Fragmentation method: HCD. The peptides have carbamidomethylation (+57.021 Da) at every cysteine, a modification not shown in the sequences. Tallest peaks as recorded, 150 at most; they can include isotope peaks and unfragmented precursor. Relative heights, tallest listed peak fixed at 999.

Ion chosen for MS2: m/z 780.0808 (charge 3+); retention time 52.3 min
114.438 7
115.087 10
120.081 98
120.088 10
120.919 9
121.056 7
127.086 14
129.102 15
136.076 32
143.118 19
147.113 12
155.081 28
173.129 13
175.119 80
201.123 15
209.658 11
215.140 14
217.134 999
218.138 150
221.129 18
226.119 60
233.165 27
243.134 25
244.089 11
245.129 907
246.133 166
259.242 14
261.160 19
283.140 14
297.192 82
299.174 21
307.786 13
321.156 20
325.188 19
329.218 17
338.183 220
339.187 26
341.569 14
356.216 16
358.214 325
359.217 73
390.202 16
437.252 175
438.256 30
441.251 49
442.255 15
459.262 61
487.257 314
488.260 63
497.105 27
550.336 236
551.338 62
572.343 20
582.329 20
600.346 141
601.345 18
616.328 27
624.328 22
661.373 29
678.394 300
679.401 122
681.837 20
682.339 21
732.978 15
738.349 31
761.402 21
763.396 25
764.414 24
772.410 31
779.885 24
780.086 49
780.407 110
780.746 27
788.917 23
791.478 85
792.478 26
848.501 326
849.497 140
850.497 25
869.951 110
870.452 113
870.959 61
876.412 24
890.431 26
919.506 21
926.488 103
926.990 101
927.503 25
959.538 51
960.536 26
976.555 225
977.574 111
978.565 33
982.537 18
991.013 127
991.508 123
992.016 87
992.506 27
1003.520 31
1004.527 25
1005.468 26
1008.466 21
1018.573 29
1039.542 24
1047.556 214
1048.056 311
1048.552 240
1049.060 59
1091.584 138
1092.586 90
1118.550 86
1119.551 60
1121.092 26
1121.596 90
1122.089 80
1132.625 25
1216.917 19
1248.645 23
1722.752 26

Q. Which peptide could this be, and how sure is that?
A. PFLELYRVNDDQGLQLVYR [0.99]

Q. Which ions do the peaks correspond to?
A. immonium F = 120.08 | immonium Y = 136.08 | y1 = 175.12 | internal-LE-CO = 215.14 | a2 = 217.13 | a2 M+1 = 218.14 | internal-FL-CO = 233.17 | internal-LE = 243.13 | b2 = 245.13 | b2 M+1 = 246.13 | internal-FL = 261.16 | internal-QGL = 299.17 | y2-NH3 = 321.16 | y2 = 338.18 | y2 M+1 = 339.19 | internal-LEL = 356.22 | b3 = 358.21 | b3 M+1 = 359.22 | internal-FLE = 390.20 | y3 = 437.25 | y3 M+1 = 438.26 | a4 = 459.26 | b4 = 487.26 | b4 M+1 = 488.26 | y4 = 550.34 | y4 M+1 = 551.34 | a5 = 572.34 | b5-H2O = 582.33 | b5 = 600.35 | b5 M+1 = 601.35 | b10++ = 624.33 | y5-NH3 = 661.37 | y5 = 678.39 | y5 M+1 = 679.40 | b11++ = 681.84 | b11++ M+1 = 682.34 | y6 = 791.48 | y6 M+1 = 792.48 | y7 = 848.50 | y7 M+1 = 849.50 | y7 M+2 = 850.50 | y14++ = 869.95 | y14++ M+1 = 870.45 | y14++ M+2 = 870.96 | b7 = 919.51 | y15++ = 926.49 | y15++ M+1 = 926.99 | y8-NH3 = 959.54 | y8-NH3 M+1 = 960.54 | y8 = 976.56 | y16++ = 991.01 | y16++ M+1 = 991.51 | y16++ M+2 = 992.02 | b8 = 1018.57 | y17++ = 1047.56 | y17++ M+1 = 1048.06 | y17++ M+2 = 1048.55 | y17++ M+3 = 1049.06 | y9 = 1091.58 | y9 M+1 = 1092.59 | y18++ = 1121.09 | b9 = 1132.63